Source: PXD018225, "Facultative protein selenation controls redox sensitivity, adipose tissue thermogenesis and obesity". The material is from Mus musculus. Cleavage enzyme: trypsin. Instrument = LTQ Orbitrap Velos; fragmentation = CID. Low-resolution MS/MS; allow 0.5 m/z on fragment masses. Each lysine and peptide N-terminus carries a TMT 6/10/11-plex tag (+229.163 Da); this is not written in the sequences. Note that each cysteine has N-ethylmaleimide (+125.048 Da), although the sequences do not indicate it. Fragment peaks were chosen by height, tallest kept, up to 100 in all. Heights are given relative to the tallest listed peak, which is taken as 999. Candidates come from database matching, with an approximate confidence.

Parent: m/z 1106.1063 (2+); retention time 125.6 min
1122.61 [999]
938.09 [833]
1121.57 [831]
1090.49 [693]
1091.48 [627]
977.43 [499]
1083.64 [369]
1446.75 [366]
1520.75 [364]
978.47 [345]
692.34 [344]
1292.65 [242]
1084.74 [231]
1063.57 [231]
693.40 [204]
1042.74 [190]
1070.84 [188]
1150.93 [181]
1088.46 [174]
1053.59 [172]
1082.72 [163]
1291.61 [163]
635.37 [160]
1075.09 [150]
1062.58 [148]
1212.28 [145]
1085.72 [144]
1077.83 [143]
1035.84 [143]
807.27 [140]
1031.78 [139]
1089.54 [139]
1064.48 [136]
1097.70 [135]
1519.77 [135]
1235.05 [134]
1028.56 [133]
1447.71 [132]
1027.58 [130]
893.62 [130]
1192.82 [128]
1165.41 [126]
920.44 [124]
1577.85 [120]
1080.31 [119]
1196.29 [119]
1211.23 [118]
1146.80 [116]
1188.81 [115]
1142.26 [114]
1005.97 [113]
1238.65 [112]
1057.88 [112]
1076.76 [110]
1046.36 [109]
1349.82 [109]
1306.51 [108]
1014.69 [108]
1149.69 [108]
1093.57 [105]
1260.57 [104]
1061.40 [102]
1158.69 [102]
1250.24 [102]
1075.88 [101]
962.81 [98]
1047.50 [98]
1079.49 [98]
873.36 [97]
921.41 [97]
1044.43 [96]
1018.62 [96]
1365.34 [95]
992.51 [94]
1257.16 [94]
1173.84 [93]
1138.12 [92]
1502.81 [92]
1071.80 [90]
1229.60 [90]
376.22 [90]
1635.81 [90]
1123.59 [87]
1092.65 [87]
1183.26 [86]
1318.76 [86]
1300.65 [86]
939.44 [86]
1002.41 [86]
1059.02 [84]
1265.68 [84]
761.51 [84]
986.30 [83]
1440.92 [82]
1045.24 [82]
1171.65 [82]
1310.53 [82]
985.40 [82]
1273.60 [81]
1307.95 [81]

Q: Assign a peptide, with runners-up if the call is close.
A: EFADS[+27.9949]LGIPFLETSAK (confidence 0.90)

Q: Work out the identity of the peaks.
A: 376.22: y1 +K; 635.37: y4 +TSA; 1121.57: y8; 1291.61: y10 +GI; 1519.77: y12 +S[+27.9949]L; 692.34: b4; 807.27: b5 +S[+27.9949]; 920.44: b6 +L; 977.43: b7 +G; 1090.49: b8 +I; 1502.81: y12-NH3; 693.40: b4 iso1; 978.47: b7 iso1

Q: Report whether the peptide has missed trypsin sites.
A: Zero.

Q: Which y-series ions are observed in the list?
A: y1, y4, y8, y10 and y12.